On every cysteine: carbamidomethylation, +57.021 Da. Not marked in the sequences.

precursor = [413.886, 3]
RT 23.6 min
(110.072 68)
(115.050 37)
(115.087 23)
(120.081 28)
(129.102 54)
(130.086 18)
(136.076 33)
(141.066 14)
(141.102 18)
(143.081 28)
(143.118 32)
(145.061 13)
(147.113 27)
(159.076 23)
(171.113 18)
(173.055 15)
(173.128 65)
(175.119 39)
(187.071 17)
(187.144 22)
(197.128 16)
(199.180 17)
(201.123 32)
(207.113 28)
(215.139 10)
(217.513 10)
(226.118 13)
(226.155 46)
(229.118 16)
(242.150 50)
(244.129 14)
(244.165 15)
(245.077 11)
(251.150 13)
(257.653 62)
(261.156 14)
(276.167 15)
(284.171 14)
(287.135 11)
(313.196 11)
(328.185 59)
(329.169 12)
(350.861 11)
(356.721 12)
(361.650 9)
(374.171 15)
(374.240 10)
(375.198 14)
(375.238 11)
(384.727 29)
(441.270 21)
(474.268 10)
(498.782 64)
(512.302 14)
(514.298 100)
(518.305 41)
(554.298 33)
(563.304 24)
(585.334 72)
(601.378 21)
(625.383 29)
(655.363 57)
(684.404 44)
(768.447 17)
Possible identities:
1. GGEDLLHK[+114.0429]TR	99%
Modified residues: a diglycine remnant of ubiquitin on K8 | Elemental formula: C51H86N18O18 | Calculated mass: 1238.6367 Da | Organism: Phaffia rhodozyma | Observed mass: 1238.636 Da | Residues the ladder does not order: none
Matched peaks:
(110.072 68) = immonium H
(115.050 37) = b2+
(115.087 23) = ?
(120.081 28) = ?
(129.102 54) = ?
(130.086 18) = ?
(136.076 33) = ?
(141.066 14) = ?
(141.102 18) = ?
(143.081 28) = ?
(143.118 32) = ?
(145.061 13) = ?
(147.113 27) = ?
(159.076 23) = ?
(171.113 18) = ?
(173.055 15) = ?
(173.128 65) = ?
(175.119 39) = y1+
(187.071 17) = ?
(187.144 22) = ?
(197.128 16) = ?
(199.180 17) = ?
(201.123 32) = ?
(207.113 28) = ?
(215.139 10) = ?
(217.513 10) = ?
(226.118 13) = ?
(226.155 46) = ?
(229.118 16) = ?
(242.150 50) = ?
(244.129 14) = ?
(244.165 15) = ?
(245.077 11) = ?
(251.150 13) = ?
(257.653 62) = ?
(261.156 14) = ?
(276.167 15) = y2+
(284.171 14) = ?
(287.135 11) = ?
(313.196 11) = ?
(328.185 59) = y4++
(329.169 12) = ?
(350.861 11) = ?
(356.721 12) = ?
(361.650 9) = ?
(374.171 15) = ?
(374.240 10) = ?
(375.198 14) = ?
(375.238 11) = ?
(384.727 29) = y5++
(441.270 21) = y6++
(474.268 10) = ?
(498.782 64) = y7++
(512.302 14) = ?
(514.298 100) = ?
(518.305 41) = y3+
(554.298 33) = y8-H2O++
(563.304 24) = y8++
(585.334 72) = ?
(601.378 21) = ?
(625.383 29) = ?
(655.363 57) = y4+
(684.404 44) = ?
(768.447 17) = y5+

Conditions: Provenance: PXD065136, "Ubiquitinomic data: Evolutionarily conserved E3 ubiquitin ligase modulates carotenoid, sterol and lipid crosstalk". The sample was prepared from Phaffia rhodozyma. The study asks how the E3 ubiquitin ligase PTR1 regulates carotenoid, sterol and lipid metabolism in the astaxanthin-producing yeast Xanthophyllomyces dendrorhous. Ubiquitinated peptides from wild-type strain CBS 6938 cells were compared with those from a PTR1-disrupted mutant. Recorded for this sample: strain: CBS 6938; genotype: wild type; material: cells; time: 12 h culture; extract: K-ε-GG ubiquitin remnant peptide enrichment. Proteins were cut into peptides with trypsin. Tandem mass spectra were obtained on Q Exactive HF-X by means of HCD fragmentation.